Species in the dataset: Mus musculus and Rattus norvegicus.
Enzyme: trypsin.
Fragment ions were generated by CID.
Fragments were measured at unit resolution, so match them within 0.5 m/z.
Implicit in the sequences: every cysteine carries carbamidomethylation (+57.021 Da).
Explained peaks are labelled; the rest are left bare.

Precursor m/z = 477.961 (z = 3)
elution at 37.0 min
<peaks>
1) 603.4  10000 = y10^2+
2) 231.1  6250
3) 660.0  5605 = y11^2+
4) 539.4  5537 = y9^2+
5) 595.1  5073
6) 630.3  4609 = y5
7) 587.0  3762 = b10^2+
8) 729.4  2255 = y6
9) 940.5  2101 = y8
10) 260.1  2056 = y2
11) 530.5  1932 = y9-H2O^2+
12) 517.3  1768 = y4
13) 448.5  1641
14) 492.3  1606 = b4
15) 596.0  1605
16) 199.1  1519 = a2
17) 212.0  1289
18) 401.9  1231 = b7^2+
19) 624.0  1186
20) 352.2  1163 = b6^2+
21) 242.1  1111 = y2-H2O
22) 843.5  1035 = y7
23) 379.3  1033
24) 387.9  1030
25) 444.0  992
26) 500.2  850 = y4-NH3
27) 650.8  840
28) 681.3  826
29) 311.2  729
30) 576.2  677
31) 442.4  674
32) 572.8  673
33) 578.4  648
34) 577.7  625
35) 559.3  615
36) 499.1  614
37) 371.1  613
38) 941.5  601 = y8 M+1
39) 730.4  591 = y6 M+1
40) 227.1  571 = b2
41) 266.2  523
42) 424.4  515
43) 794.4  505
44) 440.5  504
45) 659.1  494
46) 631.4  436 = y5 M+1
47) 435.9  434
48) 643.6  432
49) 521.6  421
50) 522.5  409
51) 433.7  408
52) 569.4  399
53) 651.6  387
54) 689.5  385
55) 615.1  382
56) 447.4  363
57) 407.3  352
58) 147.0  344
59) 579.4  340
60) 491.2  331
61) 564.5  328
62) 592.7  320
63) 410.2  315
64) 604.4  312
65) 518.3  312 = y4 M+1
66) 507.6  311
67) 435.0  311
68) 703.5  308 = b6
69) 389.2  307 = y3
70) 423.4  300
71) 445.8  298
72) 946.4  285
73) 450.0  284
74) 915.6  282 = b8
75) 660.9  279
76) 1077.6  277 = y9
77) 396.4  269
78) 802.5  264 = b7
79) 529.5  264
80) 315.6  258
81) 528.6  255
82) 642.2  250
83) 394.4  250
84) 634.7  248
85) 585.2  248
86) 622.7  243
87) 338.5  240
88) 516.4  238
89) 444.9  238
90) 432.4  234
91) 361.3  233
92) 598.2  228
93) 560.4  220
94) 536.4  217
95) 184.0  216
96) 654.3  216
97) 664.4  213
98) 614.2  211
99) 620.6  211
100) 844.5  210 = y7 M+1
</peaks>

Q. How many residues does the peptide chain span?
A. Residue count: 12.

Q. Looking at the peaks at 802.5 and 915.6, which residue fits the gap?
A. Gap 113.1: leucine or isoleucine (L/I), residue mass 113.1.

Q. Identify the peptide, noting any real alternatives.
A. LLKHPNVIQELK [near certain, 99%]

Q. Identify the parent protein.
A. Metal transporter CNNM1 (Cnnm1, Q0GA42, Mus musculus), residues 637 to 648; the same sequence is also encoded elsewhere (other genes: 3).